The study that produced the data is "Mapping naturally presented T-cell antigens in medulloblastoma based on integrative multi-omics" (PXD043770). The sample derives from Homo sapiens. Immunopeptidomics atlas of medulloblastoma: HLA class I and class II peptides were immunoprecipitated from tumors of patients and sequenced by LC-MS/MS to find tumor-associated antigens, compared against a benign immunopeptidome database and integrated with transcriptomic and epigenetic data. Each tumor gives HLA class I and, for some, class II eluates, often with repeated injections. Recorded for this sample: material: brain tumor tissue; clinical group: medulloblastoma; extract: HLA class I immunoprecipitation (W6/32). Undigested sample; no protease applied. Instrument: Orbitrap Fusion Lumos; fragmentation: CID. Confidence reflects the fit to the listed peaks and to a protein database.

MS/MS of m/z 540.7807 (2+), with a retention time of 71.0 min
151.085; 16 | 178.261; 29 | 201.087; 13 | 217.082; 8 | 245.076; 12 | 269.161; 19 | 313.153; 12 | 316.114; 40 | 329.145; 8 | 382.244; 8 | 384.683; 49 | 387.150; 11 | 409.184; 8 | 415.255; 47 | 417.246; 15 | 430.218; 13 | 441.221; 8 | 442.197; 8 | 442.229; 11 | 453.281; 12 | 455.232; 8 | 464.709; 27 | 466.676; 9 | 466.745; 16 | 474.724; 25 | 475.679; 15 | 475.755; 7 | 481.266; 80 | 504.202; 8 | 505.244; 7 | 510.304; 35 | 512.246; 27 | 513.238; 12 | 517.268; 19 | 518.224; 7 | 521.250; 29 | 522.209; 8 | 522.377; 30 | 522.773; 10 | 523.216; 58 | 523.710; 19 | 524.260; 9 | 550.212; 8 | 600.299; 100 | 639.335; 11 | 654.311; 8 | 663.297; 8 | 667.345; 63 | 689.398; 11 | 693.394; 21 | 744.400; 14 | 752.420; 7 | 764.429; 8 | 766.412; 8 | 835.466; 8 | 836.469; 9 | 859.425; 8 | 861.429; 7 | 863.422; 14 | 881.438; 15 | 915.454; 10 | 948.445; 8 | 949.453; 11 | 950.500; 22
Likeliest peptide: AEQLGTFTTL [99%]
Elemental formula: C48H77N11O17 | Calculated mass: 1079.5499 Da | Explained intensity: 19% | Bonds covered: 4 of 9 | Protein's organism: Homo sapiens | Observed mass: 1079.547 Da
Fragment matches: b2 201.087, b3 329.145, b4 442.229, y4 481.266, b6 600.299, y6 639.335, y7 752.420